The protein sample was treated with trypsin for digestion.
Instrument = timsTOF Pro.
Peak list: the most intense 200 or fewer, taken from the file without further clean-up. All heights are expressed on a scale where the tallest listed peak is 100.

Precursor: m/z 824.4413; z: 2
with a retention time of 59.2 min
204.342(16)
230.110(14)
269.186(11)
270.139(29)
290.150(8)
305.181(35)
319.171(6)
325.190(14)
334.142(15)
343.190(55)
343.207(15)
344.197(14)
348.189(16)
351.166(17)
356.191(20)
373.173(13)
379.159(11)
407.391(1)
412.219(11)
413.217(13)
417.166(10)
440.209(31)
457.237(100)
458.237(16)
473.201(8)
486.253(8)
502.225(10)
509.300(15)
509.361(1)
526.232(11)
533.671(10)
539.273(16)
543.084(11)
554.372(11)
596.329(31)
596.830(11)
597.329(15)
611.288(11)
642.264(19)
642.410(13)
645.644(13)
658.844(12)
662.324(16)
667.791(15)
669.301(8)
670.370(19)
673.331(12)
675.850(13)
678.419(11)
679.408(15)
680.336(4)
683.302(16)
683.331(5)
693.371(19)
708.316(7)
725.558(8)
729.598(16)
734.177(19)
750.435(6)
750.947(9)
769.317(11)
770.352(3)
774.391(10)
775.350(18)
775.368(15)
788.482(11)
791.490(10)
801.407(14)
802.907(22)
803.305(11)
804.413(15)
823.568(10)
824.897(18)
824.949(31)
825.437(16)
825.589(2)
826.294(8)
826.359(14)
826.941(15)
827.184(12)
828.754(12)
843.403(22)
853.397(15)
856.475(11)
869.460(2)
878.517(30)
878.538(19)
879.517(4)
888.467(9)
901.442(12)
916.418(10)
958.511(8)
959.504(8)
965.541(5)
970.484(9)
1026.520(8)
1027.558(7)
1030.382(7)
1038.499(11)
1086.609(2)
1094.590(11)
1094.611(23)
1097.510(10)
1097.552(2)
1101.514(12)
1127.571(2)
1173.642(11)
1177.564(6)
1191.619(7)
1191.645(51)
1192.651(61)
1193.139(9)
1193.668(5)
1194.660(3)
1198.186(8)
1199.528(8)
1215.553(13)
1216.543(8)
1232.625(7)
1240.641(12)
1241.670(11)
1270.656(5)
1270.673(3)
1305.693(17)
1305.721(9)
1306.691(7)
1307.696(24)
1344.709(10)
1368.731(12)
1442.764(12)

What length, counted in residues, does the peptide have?
15 residues long.

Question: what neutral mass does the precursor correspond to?
Take the m/z, subtract 1.00728, multiply what remains by 2, and you get 1646.868 Da.

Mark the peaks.
230.110 is b2 | 305.181 is y3 | 325.190 is b3-H2O | 343.190 is b3 | 348.189 is internal SLF | 356.191 is internal QLN | 440.209 is b4-NH3 | 457.237 is b4 | 458.237 is b4 iso1 | 596.329 is y11++ | 596.830 is y11++ iso1 | 597.329 is y11++ iso2 | 678.419 is y6 | 683.331 is b6 | 770.352 is b7 | 791.490 is y7 | 878.538 is y8 | 965.541 is y9 | 970.484 is b9 | 1094.611 is y10 | 1173.642 is y11-H2O | 1191.645 is y11 | 1192.651 is y11 iso1 | 1305.693 is y12 | 1306.691 is y12 iso1

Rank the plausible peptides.
TQLNPESSLFIIASK
How sure: confident

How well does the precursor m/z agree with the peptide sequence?
The expected m/z is 824.4512, making the error -12.1 ppm.

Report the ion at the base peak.
Identity of m/z 457.237: b4 - the first 4 residues (TQLN), charge 1+.

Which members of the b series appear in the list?
b2, b3, b4, b6, b7 and b9.

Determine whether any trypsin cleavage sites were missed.
No missed cleavages.